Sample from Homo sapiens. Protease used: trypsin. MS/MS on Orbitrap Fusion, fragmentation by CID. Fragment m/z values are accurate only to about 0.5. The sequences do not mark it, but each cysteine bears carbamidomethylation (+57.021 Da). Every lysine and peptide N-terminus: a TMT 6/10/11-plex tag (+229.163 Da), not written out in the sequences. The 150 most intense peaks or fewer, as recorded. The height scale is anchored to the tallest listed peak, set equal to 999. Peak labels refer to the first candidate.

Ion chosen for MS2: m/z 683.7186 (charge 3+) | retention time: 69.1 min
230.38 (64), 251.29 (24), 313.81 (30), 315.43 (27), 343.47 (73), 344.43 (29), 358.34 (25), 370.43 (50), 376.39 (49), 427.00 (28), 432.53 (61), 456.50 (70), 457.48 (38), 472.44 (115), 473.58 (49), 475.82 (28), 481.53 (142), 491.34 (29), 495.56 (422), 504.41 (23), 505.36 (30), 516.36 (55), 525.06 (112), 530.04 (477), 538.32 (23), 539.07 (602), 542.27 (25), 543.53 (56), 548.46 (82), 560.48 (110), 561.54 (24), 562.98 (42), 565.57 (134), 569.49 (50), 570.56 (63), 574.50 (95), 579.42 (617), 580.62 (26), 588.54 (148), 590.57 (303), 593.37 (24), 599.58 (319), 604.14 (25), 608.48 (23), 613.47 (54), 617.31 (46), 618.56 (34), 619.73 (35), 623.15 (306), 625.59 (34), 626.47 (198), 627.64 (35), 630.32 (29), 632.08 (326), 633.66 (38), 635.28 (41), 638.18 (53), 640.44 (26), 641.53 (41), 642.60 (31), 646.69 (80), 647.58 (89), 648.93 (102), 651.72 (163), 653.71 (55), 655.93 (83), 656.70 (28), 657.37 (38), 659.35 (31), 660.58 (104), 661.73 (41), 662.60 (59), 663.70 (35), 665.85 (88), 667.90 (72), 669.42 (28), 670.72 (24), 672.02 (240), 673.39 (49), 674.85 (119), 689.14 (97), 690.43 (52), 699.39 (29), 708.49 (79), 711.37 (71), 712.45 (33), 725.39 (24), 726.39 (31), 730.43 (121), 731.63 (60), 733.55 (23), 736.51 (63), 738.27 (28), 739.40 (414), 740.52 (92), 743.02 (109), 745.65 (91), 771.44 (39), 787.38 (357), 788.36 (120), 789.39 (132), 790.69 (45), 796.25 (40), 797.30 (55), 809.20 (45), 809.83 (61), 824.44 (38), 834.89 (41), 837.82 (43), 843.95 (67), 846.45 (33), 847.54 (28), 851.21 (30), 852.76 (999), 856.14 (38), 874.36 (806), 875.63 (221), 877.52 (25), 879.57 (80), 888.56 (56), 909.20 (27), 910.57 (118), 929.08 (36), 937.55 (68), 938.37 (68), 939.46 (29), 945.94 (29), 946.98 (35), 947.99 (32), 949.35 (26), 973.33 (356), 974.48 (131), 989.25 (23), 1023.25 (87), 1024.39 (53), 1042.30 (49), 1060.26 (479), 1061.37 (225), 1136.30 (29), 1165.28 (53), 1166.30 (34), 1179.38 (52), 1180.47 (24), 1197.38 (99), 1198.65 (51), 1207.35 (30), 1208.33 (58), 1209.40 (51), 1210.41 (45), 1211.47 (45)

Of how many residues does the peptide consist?
Its length is 18 residues.

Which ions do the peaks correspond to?
472.44 b2 | 473.58 b2 iso1 | 495.56 b7^2 | 539.07 b8^2 | 560.48 y5 | 561.54 y5 iso1 | 579.42 b9-H2O^2 | 588.54 b9^2 | 599.58 y12^2 | 626.47 b4 | 627.64 b4 iso1 | 632.08 b10^2 | 655.93 y13^2 | 660.58 b11^2 | 673.39 y6 | 689.14 b12^2 | 730.43 y7 | 739.40 b5 | 740.52 b5 iso1 | 745.65 b13^2 | 787.38 y8 | 788.36 y8 iso1 | 789.39 y16^2 | 852.76 b15^2 or b6 | 874.36 y9 | 879.57 b16-H2O^2 | 973.33 y10 | 974.48 y10 iso1 | 1197.38 y12

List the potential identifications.
1. QNPGILHSVSGGLQSAVR | 99%